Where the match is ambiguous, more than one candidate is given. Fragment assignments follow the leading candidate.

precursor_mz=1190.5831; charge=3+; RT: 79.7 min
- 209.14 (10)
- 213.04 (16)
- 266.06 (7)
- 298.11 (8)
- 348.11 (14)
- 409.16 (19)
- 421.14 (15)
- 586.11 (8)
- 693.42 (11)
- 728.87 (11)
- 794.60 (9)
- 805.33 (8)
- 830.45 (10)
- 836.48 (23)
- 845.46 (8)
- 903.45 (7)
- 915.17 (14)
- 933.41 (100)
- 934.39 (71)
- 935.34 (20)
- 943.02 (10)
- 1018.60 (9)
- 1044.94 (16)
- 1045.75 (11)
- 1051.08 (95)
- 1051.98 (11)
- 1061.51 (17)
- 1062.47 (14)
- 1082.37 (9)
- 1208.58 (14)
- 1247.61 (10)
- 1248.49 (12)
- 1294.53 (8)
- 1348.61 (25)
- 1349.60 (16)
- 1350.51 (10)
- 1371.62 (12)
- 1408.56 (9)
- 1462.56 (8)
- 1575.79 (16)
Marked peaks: 348.11: y_4, 836.48: y_8, 933.41: y_9, 1061.51: y_10, 1247.61: y_11, 1348.61: y_12, 1082.37: y_20++, 805.33: y_22+++, 1371.62: y_25++, 209.14: b_2, 421.14: b_4, 903.45: b_17++, 934.39: y_9 isotope, 1062.47: y_10 isotope, 1349.60: y_12 isotope
Best hit: [Gln->pyro-Glu]-QPPDPPVDVEVHNPTAEAMTITWKPPLYDGGSK 90%
Theoretical neutral mass: 3568.7184 Da
Mass error: +2.5 ppm
Matched intensity: 49%
Bonds covered: 12 of 32
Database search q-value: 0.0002
Precursor neutral mass: 3568.727 Da
Residues the ladder does not order: Q1-P2, P3-D4, P5-D8, V9-V11, H12-N13, P14-E17, A18-I21, P26-D29, G30-K33

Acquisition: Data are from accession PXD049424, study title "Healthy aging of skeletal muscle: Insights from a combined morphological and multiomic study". The sample analysed here came from Homo sapiens. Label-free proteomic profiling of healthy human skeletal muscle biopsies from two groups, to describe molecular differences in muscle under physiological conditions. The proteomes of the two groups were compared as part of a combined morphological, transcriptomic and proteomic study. Proteins were digested with trypsin. The peptide ions were fragmented by HCD; the mass spectrometer was Orbitrap Fusion Lumos. MS2 resolution: low (0.5 m/z tolerance).